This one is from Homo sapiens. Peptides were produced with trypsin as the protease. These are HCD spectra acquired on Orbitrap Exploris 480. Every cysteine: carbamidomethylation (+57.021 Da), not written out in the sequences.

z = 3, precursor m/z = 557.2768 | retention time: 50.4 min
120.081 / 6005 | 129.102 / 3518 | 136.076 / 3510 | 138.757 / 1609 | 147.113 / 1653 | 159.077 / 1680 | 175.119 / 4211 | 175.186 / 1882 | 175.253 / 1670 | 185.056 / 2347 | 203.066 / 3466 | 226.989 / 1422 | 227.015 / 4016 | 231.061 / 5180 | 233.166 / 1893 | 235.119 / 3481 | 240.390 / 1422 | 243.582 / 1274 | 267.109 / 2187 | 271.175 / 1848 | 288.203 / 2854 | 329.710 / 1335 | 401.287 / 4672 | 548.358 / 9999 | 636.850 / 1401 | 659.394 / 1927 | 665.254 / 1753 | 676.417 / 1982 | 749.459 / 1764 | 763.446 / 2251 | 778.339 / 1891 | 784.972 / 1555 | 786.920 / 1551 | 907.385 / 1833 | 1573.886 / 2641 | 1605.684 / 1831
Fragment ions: y1 +R at 175.119; y2 +L at 288.203; y3 +I at 401.287; y4 +F at 548.358; y5 +Q at 676.417; y6 +S at 763.446; b2 +DD at 231.061; b6 at 665.254; b7 +L at 778.339; b8 +E at 907.385; y2-17 at 271.175; y5-17 at 659.394; a2 at 203.066; PH internal at 235.119; HE internal at 267.109; imm F at 120.081
Rank 1: DDAPHELESQFILR (almost certain)
Chemical formula: C73H112N20O25; Precursor error: -1.3 ppm; Intensity explained: 58%; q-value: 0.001; Organism: Homo sapiens; Stretches of unproven order: A3-E6